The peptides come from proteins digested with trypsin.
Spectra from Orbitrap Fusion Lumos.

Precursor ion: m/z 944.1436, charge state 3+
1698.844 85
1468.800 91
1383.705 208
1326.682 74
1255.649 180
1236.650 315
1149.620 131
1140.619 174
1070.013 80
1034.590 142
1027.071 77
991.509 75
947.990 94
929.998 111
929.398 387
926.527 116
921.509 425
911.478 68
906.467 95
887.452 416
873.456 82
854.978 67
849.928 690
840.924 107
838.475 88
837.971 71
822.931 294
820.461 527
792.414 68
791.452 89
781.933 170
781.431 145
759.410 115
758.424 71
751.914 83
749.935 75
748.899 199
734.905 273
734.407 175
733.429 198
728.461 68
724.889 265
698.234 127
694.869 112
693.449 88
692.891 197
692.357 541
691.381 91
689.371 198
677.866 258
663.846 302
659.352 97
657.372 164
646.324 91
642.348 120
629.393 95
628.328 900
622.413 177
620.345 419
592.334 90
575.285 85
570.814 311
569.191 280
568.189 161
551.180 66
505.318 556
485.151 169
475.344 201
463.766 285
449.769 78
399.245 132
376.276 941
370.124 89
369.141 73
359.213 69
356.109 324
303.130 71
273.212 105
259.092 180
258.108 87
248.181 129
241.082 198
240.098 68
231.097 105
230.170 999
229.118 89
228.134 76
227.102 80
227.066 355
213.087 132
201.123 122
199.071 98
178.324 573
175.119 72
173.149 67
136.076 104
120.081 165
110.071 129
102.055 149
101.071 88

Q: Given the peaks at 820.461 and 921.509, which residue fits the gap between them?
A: The residue mass of threonine (T) is 101.048, which matches the gap of 101.048.

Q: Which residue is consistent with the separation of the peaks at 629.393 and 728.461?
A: The residue mass of valine (V) is 99.068, which matches the gap of 99.068.

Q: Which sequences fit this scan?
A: (tmt)-RGSVVS(ph)EVDDAGISDLTSLDEK(tmt)
ID confidence: 0.99

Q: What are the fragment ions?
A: 376.276 -> y1 | 505.318 -> y2 | 620.345 -> y3 | 733.429 -> y4 | 820.461 -> y5 | 921.509 -> y6 | 1034.590 -> y7 | 1149.620 -> y8 | 1236.650 -> y9 | 629.393 -> b4 | 728.461 -> b5 | 399.245 -> b6-H3PO4^2 | 926.527 -> b7-H3PO4 | 463.766 -> b7-H3PO4^2 | 1140.619 -> b9-H3PO4 | 570.814 -> b9-H3PO4^2 | 1255.649 -> b10-H3PO4 | 628.328 -> b10-H3PO4^2 | 1326.682 -> b11-H3PO4 | 663.846 -> b11-H3PO4^2 | 1383.705 -> b12-H3PO4 | 692.357 -> b12-H3PO4^2 | 748.899 -> b13-H3PO4^2 | 792.414 -> b14-H3PO4^2 | 1698.844 -> b15-H3PO4 | 849.928 -> b15-H3PO4^2 | 906.467 -> b16-H3PO4^2 | 911.478 -> prec-H3PO4^3 | 201.123 -> int(IS) | 229.118 -> int(EV) | 102.055 -> imm. E | 230.170 -> tag ion

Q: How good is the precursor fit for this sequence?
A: The theoretical value, m/z 944.1423, yields a relative error of +1.4 ppm.

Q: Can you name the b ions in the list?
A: b4 and b5.